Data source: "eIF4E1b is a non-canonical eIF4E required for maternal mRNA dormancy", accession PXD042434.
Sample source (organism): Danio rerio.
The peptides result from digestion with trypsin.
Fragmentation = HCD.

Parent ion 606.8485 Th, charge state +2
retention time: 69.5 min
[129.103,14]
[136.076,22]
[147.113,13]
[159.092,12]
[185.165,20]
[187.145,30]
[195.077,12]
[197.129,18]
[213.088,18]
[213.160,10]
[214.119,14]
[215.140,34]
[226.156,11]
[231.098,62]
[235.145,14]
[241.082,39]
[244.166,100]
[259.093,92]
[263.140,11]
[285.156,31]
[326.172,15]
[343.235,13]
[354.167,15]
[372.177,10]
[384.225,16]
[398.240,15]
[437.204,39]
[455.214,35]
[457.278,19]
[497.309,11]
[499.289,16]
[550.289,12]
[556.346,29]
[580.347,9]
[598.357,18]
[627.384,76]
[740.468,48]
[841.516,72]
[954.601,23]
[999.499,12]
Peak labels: y1 +K = 147.113, y2 +P = 244.166, y3 +V = 343.235, y4 +N = 457.278, y5 +V = 556.346, y6 +A = 627.384, y7 +L = 740.468, y8 +T = 841.516, y9 +I = 954.601, b2 +EE = 259.093, b3 +I = 372.177, y1-H2O = 129.103, y2-H2O = 226.156, b2-H2O = 241.082, b3-H2O = 354.167, b4-H2O = 455.214, a2 = 231.098, internal IT-CO = 187.145, internal VP = 197.129, internal VN = 214.119, internal IT = 215.140, internal AVN = 285.156, internal AVNV = 384.225, internal LAVN = 398.240
Possible sequences:
1. EEITLAVNVPK (very strong, 99%)
Modified residues: none
Chemical formula: C54H93N13O18
Explained intensity: 77%
Bonds covered: 9 of 10
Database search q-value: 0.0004
Protein: Unconventional myosin-Va (myo5aa, A0AB32TCA0)
Protein's organism: Danio rerio